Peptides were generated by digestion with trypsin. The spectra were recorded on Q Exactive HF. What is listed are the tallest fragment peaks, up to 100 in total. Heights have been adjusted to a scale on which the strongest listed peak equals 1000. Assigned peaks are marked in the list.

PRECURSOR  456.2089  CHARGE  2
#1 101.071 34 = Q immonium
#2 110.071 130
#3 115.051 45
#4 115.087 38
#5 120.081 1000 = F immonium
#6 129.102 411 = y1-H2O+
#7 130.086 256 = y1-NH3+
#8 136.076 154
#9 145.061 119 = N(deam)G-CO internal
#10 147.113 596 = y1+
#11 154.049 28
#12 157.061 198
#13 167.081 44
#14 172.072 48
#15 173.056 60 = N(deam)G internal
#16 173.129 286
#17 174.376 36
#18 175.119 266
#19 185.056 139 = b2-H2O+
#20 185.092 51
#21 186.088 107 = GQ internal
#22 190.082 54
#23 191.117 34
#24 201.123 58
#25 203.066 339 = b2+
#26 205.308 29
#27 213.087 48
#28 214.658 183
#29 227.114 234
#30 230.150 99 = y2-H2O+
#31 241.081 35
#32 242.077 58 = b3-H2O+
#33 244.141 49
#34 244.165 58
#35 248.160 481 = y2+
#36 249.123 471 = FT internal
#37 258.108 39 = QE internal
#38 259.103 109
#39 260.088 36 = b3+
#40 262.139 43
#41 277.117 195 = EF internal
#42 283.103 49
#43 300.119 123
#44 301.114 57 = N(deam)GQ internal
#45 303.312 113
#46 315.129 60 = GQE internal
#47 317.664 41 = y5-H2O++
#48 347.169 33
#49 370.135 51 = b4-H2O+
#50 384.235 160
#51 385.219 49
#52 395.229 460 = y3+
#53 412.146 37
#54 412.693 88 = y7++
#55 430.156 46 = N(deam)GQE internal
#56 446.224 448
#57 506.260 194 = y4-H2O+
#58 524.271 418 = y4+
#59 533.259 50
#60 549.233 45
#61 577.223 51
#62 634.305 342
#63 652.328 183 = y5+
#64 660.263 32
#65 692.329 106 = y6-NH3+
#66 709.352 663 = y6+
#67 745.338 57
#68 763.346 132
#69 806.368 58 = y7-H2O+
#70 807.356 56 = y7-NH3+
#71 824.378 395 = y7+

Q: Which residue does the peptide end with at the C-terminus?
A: Lysine, K.

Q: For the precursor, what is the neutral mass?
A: A neutral mass of 910.403 Da follows from (m/z − 1.00728) × 2.

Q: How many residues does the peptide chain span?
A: 8 amino acid residues.

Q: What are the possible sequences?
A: SN(deam)GQEFTK
P(correct): 0.99